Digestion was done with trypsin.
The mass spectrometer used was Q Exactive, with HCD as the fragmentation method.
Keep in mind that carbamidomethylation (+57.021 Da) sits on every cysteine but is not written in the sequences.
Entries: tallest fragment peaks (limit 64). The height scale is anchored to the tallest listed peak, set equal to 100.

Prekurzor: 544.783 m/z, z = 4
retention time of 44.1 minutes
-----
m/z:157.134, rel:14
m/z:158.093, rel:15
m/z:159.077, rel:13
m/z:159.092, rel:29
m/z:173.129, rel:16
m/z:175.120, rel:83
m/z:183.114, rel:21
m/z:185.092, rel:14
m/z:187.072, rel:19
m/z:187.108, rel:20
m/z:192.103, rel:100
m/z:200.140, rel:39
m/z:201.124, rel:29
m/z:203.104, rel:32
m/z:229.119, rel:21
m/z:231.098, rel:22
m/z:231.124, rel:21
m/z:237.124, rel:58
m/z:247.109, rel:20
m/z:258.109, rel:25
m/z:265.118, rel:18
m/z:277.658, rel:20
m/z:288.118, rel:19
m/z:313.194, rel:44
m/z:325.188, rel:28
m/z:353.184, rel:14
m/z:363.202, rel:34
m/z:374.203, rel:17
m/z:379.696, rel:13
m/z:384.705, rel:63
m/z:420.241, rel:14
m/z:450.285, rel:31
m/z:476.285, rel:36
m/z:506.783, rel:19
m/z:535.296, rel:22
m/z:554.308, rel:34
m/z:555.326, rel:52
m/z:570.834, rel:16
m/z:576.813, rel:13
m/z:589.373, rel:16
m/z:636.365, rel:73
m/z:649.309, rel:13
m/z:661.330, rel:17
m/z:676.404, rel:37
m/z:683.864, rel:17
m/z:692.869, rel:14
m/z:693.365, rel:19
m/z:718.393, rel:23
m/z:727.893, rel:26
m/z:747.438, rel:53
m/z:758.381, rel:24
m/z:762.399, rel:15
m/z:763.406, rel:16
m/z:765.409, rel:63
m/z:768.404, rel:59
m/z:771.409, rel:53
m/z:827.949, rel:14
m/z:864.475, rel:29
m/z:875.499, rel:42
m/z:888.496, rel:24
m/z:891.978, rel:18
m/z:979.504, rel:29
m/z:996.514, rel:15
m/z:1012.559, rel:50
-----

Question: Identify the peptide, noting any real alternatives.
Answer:
1. YTEGALSAQDKHQASLLTSR	0.99

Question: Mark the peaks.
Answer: y1 (175.120); a2 (237.124); y14 2+ (771.409); y7 (747.438); y9 (1012.559); y8 (875.499); y6 (676.404); y4 (476.285); y3 (363.202); y13 2+ (727.893); internal EGA (258.109); b2-H2O (247.109); internal TEG (288.118); y9 2+ (506.783); b2 (265.118); y17 2+ (891.978); y12-NH3 2+ (683.864); y10 2+ (570.834); y5 (589.373); y14-H2O 2+ (762.399); y1-NH3 (158.093); y15 2+ (827.949)
Likely co-fragmented peptide: RKPGDVDVEWFKR/3 at m/z 544.63, with y3 (450.285); b5 (554.308); y4 (636.365); y5 (765.409); b7 (768.404); y6 (864.475); y7 (979.504); b9 (996.514)